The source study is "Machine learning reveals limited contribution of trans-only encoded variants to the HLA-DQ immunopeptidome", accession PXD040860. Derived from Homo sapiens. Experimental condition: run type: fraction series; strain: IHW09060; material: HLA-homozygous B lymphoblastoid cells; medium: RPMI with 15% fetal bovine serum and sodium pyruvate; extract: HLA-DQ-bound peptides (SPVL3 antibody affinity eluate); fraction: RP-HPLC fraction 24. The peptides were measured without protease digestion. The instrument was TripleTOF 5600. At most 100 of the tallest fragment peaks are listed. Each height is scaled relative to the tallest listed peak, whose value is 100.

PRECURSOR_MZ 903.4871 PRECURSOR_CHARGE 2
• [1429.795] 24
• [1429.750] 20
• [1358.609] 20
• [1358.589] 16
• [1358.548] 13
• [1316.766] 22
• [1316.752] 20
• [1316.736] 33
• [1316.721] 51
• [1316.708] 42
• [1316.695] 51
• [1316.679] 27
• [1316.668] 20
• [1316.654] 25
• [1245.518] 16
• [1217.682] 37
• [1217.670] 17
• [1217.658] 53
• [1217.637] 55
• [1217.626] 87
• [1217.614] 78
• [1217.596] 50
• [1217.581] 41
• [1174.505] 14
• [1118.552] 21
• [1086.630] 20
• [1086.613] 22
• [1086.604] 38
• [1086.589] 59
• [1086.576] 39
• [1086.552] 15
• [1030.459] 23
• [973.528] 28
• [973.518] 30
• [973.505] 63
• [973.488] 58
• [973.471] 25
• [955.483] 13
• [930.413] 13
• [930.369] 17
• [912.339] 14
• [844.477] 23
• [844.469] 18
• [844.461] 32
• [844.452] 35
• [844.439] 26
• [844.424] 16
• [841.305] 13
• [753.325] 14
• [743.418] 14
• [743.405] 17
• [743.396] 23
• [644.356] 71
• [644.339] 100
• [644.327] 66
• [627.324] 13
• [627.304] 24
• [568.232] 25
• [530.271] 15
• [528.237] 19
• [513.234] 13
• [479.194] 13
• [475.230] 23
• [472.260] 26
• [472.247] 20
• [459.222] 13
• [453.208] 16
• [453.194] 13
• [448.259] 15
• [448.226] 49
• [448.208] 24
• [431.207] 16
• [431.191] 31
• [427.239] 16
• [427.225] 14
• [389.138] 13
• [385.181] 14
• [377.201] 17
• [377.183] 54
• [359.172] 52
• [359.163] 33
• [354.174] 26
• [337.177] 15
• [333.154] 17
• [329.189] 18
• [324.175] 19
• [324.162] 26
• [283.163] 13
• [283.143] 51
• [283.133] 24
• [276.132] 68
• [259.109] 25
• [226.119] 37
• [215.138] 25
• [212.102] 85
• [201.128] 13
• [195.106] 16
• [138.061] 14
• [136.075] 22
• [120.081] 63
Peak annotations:
  644.339 y6
  743.405 y7 +V
  844.452 y8 +T
  973.488 y9 +E
  1086.576 y10 +L
  1217.614 y11 +M
  1316.695 y12 +V
  1429.750 y13 +L
  276.132 b2 +FQ
  377.183 b3 +T
  530.271 y5-NH3
  627.304 y6-NH3
  955.483 y9-H2O
  259.109 b2-NH3
  359.172 b3-H2O
  472.260 b4-H2O
  743.396 b13-NH3^2+
  427.225 int ETVP
  120.081 imm(F)
What it could be:
1. FQTLVMLETVPRSGEV - 99%
Molecular formula: C80H132N20O25S | Calculated monoisotopic mass: 1804.9393 Da | Explained intensity: 26% | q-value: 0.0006 | Observed mass: 1804.960 Da | Residues whose order the peaks leave open: F1-Q2, P11-V16